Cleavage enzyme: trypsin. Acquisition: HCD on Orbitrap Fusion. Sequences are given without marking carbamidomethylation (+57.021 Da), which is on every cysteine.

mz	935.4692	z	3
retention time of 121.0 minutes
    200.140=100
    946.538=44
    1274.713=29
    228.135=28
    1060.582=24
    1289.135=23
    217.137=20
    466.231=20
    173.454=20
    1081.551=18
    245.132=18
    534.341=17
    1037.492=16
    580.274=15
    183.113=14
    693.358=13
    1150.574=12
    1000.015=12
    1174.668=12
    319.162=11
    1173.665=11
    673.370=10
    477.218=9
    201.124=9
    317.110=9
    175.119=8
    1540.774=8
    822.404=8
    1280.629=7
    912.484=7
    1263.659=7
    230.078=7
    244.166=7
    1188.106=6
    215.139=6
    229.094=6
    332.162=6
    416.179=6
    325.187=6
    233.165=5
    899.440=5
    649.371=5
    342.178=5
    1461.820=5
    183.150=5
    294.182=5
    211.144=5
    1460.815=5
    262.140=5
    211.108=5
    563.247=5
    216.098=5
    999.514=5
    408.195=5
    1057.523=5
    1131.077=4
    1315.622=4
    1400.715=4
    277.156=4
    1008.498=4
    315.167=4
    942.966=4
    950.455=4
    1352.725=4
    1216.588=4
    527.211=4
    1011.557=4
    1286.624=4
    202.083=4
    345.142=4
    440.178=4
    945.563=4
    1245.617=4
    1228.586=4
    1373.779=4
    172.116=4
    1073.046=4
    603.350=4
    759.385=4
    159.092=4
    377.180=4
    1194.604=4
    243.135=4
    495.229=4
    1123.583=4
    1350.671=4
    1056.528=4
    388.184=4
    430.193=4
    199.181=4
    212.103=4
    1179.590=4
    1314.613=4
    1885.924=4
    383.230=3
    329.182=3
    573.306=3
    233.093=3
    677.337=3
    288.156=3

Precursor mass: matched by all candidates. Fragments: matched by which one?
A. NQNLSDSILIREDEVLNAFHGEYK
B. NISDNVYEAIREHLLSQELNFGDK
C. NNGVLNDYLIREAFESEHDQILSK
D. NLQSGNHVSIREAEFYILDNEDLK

Option B. Series b and y, matched ions: 0 for A, 21 for B, 2 for C and 2 for D.

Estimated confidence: 99%
Annotation: 262.14 = y2+, 319.16 = y3+, 466.23 = y4+, 580.27 = y5+, 693.36 = y6+, 822.40 = y7+, 950.46 = y8+, 1037.49 = y9+, 1150.57 = y10+, 1263.66 = y11+, 1400.72 = y12+, 1000.02 = y17++, 1081.55 = y18++, 1131.08 = y19++, 1188.11 = y20++, 1245.62 = y21++, 1289.14 = y22++, 228.14 = b2+, 315.17 = b3+, 430.19 = b4+, 1056.53 = b18++, 563.25 = y5-NH3+, 1073.05 = y18-NH3++, 1179.59 = y20-NH3++, 1280.63 = y22-NH3++, 211.11 = b2-NH3+, 527.21 = b5-NH3+, 200.14 = a2+, 183.11 = int(IS-H2O), 201.12 = int(IS), 202.08 = int(DN-CO), 215.14 = int(EL-CO), 216.10 = int(SQ), 230.08 = int(DN), 243.14 = int(EL), 317.11 = int(SDN), 329.18 = int(LSQ), 345.14 = int(SQE), 377.18 = int(NVY), 416.18 = int(SDNV)
Looks chimeric with: MIYSVTLNPSIDFIVR/2 at m/z 934.50, with 175.12 = y1+, 245.13 = b2+, 408.20 = b3+, 495.23 = b4+, 534.34 = y4+, 649.37 = y5+, 946.54 = y8+, 1060.58 = y9+, 1173.67 = y10+, 1274.71 = y11+, 1373.78 = y12+, 1460.82 = y13+